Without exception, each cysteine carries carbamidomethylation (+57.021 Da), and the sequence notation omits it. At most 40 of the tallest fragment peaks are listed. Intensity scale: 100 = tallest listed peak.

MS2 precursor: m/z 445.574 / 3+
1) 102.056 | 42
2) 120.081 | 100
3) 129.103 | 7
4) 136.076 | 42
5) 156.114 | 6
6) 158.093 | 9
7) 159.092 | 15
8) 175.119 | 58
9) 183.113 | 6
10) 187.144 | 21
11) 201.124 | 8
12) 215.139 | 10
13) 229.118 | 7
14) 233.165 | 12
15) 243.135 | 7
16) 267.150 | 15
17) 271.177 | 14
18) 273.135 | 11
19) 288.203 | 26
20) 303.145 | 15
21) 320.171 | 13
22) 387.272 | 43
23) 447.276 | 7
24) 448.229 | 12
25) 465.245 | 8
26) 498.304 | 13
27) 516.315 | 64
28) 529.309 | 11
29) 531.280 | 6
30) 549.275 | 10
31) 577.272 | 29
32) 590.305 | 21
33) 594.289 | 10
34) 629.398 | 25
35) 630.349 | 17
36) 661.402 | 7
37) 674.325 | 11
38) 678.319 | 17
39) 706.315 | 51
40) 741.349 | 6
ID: YRQEELEVLR
Conf.: 99%
Modifications: none
Formula: C58H95N17O19
Calculated monoisotopic mass: 1333.6990 Da
From protein: Lipoxygenase (VLXC, A0A0R0IYE6)
Taxon: Glycine max
Precursor neutral mass: 1333.700 Da
Order not shown by the fragments: Y1-R2
Assigned peaks:
1) 102.056 | 42 = imm(E)
2) 120.081 | 100 = unassigned
3) 129.103 | 7 = unassigned
4) 136.076 | 42 = imm(Y)
5) 156.114 | 6 = unassigned
6) 158.093 | 9 = y1-NH3
7) 159.092 | 15 = unassigned
8) 175.119 | 58 = y1
9) 183.113 | 6 = unassigned
10) 187.144 | 21 = unassigned
11) 201.124 | 8 = internal-EV-CO
12) 215.139 | 10 = internal-EL-CO
13) 229.118 | 7 = internal-EV
14) 233.165 | 12 = unassigned
15) 243.135 | 7 = internal-EL
16) 267.150 | 15 = unassigned
17) 271.177 | 14 = y2-NH3
18) 273.135 | 11 = unassigned
19) 288.203 | 26 = y2
20) 303.145 | 15 = b2-NH3
21) 320.171 | 13 = b2
22) 387.272 | 43 = y3
23) 447.276 | 7 = unassigned
24) 448.229 | 12 = b3
25) 465.245 | 8 = unassigned
26) 498.304 | 13 = y4-H2O
27) 516.315 | 64 = y4
28) 529.309 | 11 = unassigned
29) 531.280 | 6 = unassigned
30) 549.275 | 10 = a4
31) 577.272 | 29 = b4
32) 590.305 | 21 = unassigned
33) 594.289 | 10 = unassigned
34) 629.398 | 25 = y5
35) 630.349 | 17 = unassigned
36) 661.402 | 7 = unassigned
37) 674.325 | 11 = unassigned
38) 678.319 | 17 = a5
39) 706.315 | 51 = b5
40) 741.349 | 6 = unassigned

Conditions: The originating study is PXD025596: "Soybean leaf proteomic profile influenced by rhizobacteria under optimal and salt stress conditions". Source organism: Glycine max. Sample details: material: leaf; setting: growth chamber, vermiculite; time: 28 days after planting. For digestion, trypsin was used. Run on Q Exactive HF.